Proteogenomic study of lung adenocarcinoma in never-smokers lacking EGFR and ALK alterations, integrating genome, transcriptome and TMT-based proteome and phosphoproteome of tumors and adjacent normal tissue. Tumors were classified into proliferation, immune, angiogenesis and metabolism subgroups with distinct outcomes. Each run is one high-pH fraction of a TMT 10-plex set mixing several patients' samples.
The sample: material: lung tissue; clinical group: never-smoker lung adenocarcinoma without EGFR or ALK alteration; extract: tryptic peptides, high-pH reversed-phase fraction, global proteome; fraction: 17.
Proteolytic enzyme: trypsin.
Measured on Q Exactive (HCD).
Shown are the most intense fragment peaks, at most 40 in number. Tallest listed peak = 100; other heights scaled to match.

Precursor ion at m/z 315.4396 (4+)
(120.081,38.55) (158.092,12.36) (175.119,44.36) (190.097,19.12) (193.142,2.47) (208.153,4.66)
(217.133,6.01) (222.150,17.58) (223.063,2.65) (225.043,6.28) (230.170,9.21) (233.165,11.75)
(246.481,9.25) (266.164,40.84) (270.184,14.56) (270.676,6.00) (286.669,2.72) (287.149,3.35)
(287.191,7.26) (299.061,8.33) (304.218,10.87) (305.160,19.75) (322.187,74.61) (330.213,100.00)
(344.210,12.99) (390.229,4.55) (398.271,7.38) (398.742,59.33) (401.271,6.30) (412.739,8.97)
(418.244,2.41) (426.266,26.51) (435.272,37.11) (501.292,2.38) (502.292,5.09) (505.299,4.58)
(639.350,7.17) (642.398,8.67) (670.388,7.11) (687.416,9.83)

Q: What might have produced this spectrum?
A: (+229.16)-GRPFHLFR [0.99]

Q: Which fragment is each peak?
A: 120.081 is immonium F, 158.092 is y1-NH3, 175.119 is y1, 222.150 is b2++, 230.170 is whole tag, 270.676 is b3++, 286.669 is y4++, 287.191 is b1, 305.160 is y2-NH3, 322.187 is y2, 344.210 is b4++, 412.739 is b5++, 418.244 is y3-NH3, 426.266 is b2-NH3, 435.272 is y3, 670.388 is b4-NH3, 687.416 is b4

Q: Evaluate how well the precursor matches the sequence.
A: Error -0.4 ppm vs. calculated m/z 315.4397.

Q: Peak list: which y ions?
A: y1, y2, y3 and y4.

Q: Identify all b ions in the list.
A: b1, b2, b3, b4 and b5.